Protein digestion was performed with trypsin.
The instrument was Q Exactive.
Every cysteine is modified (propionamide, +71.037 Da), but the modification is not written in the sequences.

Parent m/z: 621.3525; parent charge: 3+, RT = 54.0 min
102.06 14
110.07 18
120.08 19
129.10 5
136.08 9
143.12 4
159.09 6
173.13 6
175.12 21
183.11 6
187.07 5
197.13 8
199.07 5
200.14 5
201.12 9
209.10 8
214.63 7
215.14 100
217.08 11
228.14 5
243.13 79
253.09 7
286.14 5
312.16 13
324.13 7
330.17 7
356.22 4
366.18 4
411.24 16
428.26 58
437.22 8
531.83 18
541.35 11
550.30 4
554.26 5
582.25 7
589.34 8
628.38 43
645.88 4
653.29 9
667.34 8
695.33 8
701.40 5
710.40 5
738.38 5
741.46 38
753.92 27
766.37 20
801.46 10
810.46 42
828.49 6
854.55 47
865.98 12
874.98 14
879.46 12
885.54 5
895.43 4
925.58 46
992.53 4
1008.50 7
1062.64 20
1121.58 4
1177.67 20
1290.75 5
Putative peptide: IELSEIDHALLSLPGVR
Chance of being right: 99%
Alternative assignments: none
Formula: C83H140N22O26; Intensity explained: 82%; Bond coverage: 14 of 16; Observed mass: 1861.036 Da; Order not shown by the fragments: P14-V16
Annotated peaks: 102.06 E immonium | 110.07 H immonium | 173.13 int. LS-CO | 175.12 y1+ | 183.11 int. LS-H2O | 199.07 int. SE-H2O | 201.12 int. LS | 209.10 int. HA | 214.63 y4++ | 215.14 a2+ | 217.08 int. SE | 243.13 b2+ | 253.09 int. DH | 312.16 int. ELS-H2O | 324.13 int. DHA | 330.17 int. ELS | 356.22 b3+ | 366.18 int. IDH | 411.24 y4-NH3+ | 428.26 y4+ | 437.22 int. IDHA | 531.83 y10++ | 541.35 y5+ | 589.34 y11++ | 628.38 y6+ | 645.88 y12++ | 701.40 y13-H2O++ | 710.40 y13++ | 741.46 y7+ | 753.92 y14++ | 801.46 y15-H2O++ | 810.46 y15++ | 854.55 y8+ | 865.98 y16-H2O++ | 874.98 y16++ | 925.58 y9+ | 1008.50 b9+ | 1062.64 y10+ | 1121.58 b10+ | 1177.67 y11+ | 1290.75 y12+